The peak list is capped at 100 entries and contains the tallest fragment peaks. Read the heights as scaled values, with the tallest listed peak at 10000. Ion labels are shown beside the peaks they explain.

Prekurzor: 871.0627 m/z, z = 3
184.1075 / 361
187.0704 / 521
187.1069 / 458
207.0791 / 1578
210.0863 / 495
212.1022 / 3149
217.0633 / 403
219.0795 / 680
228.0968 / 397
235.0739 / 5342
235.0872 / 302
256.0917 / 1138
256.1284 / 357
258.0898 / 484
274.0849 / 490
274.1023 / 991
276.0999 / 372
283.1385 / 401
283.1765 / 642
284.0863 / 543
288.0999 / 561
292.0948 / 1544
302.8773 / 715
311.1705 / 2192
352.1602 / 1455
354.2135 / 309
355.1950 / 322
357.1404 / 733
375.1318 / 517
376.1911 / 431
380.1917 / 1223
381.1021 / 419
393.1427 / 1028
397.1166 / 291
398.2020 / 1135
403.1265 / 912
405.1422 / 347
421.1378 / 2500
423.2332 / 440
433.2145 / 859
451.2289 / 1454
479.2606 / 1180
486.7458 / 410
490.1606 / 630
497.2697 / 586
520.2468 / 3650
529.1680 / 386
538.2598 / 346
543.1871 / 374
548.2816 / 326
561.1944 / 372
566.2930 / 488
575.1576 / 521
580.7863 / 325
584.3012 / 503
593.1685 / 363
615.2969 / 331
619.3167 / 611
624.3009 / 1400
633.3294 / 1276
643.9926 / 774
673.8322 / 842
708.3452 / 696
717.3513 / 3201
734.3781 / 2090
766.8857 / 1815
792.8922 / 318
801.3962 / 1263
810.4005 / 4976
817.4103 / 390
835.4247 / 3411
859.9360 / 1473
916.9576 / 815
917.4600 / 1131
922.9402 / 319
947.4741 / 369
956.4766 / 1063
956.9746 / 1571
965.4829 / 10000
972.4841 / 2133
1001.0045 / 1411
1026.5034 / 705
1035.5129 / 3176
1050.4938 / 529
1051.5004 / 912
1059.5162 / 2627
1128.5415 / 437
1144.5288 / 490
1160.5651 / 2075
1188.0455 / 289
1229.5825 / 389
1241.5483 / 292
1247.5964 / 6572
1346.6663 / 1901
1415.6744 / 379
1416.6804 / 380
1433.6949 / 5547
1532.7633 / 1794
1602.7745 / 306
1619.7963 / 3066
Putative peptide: not identified
Observed mass: 2610.166 Da

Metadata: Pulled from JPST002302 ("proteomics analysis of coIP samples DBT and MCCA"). The sample analysed here came from Mus musculus. Sample details: genotype: wild type; treatment: anti-MCCA antibody pull-down. The protein sample was treated with trypsin for digestion. These are HCD spectra acquired on Q Exactive.